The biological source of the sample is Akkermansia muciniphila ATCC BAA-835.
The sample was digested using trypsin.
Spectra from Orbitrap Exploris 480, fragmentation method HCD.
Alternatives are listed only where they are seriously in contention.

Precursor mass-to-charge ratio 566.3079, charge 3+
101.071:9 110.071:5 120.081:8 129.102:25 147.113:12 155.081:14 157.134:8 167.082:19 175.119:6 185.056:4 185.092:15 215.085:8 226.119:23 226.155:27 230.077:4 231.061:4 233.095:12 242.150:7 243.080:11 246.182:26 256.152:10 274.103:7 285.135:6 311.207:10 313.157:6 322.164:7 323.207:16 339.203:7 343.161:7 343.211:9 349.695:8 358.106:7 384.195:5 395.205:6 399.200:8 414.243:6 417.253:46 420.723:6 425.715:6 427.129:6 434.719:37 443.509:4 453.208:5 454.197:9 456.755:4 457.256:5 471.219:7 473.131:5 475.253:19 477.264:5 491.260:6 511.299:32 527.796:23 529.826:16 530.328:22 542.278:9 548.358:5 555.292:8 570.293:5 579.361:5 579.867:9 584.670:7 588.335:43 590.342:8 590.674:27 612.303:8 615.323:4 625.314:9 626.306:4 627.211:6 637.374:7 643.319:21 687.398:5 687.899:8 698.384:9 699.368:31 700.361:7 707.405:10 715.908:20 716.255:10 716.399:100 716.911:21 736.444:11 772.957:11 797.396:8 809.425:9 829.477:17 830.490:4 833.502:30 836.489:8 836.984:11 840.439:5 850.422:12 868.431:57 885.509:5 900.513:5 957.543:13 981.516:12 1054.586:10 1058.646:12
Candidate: KEHFTPGAIQLNDVK [firm, 99%]
PTMs: none
Error: +4.4 ppm
Explained intensity: 52%
Bond coverage: 11 of 14
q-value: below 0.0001
Protein: Tyrosine--tRNA ligase (Amuc_0140, B2ULU0)
Neutral mass: 1695.902 Da
Order not fixed by the main ion series: K1-H3, N12-D13
Ions assigned: immonium Q = 101.07, immonium H = 110.07, immonium F = 120.08, y1-H2O = 129.10, y1 = 147.11, int PG = 155.08, int PGA = 226.12, int ND = 230.08, int IQ = 242.15, y2 = 246.18, int HF = 285.14, b5-H2O 2+ = 313.16, b5 2+ = 322.16, int PGAI = 339.20, int LND = 343.16, y6-H2O 2+ = 349.70, b3 = 395.21, b7 2+ = 399.20, b8-H2O 2+ = 425.72, b8 2+ = 434.72, int QLND = 471.22, y4 = 475.25, b9 2+ = 491.26, y10 2+ = 527.80, b4 = 542.28, b10 2+ = 555.29, y5 = 588.34, a5 = 615.32, b5-H2O = 625.31, b5 = 643.32, y6-H2O = 698.38, y6-NH3 = 699.37, y6 = 716.40, b7 = 797.40, y7 = 829.48, a8 = 840.44, b8-H2O = 850.42, b8 = 868.43, y8 = 900.51, y9 = 957.54, b9 = 981.52, y10 = 1054.59